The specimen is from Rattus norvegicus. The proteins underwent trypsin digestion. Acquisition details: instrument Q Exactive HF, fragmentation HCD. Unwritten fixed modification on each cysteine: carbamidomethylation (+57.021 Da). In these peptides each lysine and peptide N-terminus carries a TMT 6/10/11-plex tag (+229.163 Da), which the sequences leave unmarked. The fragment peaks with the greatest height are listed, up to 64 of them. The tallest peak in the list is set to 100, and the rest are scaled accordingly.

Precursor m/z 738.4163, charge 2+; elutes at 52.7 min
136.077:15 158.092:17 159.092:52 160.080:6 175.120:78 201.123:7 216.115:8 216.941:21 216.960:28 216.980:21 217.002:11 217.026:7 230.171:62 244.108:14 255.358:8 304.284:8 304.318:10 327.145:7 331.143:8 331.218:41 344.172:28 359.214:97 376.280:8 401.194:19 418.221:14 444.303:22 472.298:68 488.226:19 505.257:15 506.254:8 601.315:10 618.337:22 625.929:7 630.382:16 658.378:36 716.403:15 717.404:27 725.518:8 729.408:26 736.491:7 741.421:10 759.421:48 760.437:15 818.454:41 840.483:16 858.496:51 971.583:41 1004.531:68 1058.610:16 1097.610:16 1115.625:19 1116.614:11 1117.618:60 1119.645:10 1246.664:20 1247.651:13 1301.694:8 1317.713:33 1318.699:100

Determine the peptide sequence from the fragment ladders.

Precursor: m/z 738.4163; charge: 2+; neutral mass: 1474.818 Da.

The y series goes from the C-terminus, and its starting value is water plus a proton (19.018):
y1 175.120: +156.102 = R
y3 418.221: +243.101 = a gap (could be D + Q, or E + N, or G + W, in either order)
y4 505.257: +87.036 = S
y5 618.337: +113.080 = L/I
y6 717.404: +99.067 = V
y7 818.454: +101.050 = T
y8 1004.531: +186.077 = W
y9 1117.618: +113.087 = L/I
From the last y ion to the whole peptide (MH+): 358.21 = E with the terminal +229.16

Stepping through the b ions from the N-terminus, beginning from a proton (1.007):
b1 359.214: +358.207 = E with the terminal +229.16
b2 472.298: +113.084 = L/I
b3 658.378: +186.080 = W
b4 759.421: +101.043 = T
b5 858.496: +99.075 = V
b6 971.583: +113.087 = L/I
b7 1058.610: +87.027 = S
b8 1115.625: +57.015 = G
From the end of the b ladder to the whole peptide (MH+, less water): 342.19 = a gap (could be R + W, in either order)

From b 1115.625, y 175.120 and the neutral mass: 186.09 = W

Sequence matched: ELWTVLSGWR (theoretical mass 1474.814 Da). The masses do not tell L from I, so that choice is not read from the ladders.

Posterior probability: 0.99
Fragment annotation:
m/z 359.21: b1
m/z 175.12: y1
m/z 472.30: b2
m/z 1004.53: y8
m/z 230.17: cleaved tag
m/z 1117.62: y9
m/z 159.09: Imm-W
m/z 858.50: b5
m/z 759.42: b4
m/z 971.58: b6
m/z 818.45: y7
m/z 331.22: a1
m/z 658.38: b3
m/z 344.17: y2-NH3
m/z 717.40: y6
m/z 729.41: prec-H2O²⁺
m/z 618.34: y5
m/z 444.30: a2
m/z 488.23: y4-NH3
m/z 401.19: y3-NH3
m/z 1115.63: b8
m/z 158.09: y1-NH3
m/z 1058.61: b7
m/z 840.48: b5-H2O
m/z 630.38: a3
m/z 505.26: y4
m/z 418.22: y3
m/z 244.11: internal GW
m/z 741.42: b4-H2O
m/z 601.32: y5-NH3
m/z 331.14: internal SGW
m/z 216.12: internal GW-CO
m/z 201.12: internal TV